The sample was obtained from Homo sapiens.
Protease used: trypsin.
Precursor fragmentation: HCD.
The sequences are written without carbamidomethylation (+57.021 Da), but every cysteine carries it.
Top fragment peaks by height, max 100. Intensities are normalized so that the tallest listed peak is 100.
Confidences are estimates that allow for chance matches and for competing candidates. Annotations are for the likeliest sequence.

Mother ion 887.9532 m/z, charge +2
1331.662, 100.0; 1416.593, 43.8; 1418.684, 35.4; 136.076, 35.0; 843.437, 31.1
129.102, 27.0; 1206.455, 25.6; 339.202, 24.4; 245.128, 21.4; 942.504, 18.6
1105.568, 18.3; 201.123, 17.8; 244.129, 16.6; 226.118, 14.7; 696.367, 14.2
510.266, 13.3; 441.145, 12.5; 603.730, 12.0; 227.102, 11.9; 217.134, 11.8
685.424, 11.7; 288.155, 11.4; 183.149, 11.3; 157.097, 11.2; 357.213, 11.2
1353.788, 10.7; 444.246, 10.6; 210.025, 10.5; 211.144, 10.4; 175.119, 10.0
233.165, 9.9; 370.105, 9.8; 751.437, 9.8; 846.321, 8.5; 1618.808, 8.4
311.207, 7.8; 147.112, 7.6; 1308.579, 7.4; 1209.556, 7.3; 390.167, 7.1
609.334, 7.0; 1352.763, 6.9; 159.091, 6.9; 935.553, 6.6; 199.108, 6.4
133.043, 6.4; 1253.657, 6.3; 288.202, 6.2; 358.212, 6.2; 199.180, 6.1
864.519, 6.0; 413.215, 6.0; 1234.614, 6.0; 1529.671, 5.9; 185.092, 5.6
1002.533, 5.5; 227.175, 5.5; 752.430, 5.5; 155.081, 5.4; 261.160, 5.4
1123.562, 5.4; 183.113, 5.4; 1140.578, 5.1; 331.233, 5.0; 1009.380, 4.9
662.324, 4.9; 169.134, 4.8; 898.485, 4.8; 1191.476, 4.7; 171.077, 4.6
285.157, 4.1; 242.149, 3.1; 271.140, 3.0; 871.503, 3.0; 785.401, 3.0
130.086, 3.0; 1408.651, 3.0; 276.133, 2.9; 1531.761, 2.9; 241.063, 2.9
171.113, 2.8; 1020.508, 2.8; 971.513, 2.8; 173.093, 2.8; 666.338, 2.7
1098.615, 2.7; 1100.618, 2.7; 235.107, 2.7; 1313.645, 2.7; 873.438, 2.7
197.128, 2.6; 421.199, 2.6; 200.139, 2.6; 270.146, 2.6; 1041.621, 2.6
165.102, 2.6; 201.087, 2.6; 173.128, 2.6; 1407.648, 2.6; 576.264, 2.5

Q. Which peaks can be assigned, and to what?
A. 175.119 y(1)+ +R | 510.266 y(4)+ +STF | 609.334 y(5)+ +V | 696.367 y(6)+ +S | 843.437 y(7)+ +F | 942.504 y(8)+ +V | 1105.568 y(9)+ +Y | 1234.614 y(10)+ +E | 1331.662 y(11)+ +P | 666.338 y(11)++ | 1418.684 y(12)+ +S | 1618.808 y(14)+ +SL | 157.097 b(1)+ +[+43.0058]-I | 244.129 b(2)+ +S | 357.213 b(3)+ +L | 444.246 b(4)+ +S | 413.215 y(7)-H2O++ | 1313.645 y(11)-H2O+ | 226.118 b(2)-H2O+ | 339.202 b(3)-H2O+ | 129.102 a(1)+ | 173.128 int. SL-CO | 183.113 int. SL-H2O | 185.092 int. SP | 199.108 int. PE-CO | 201.123 int. SL | 227.102 int. PE | 235.107 int. FS | 270.146 int. SLS-H2O | 288.155 int. SLS | 390.167 int. PEY | 136.076 Y immonium

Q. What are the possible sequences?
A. [+43.0058]-ISLSPEYVFSVSTFR (99%)

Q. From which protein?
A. Collagen alpha-3(VI) chain (COL6A3, P12111), residues 1381 to 1395.

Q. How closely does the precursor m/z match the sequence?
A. The error is -1.1 ppm relative to the theoretical m/z of 887.9542.

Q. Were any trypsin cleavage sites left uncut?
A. Zero.

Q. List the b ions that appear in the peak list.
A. b1, b2, b3 and b4.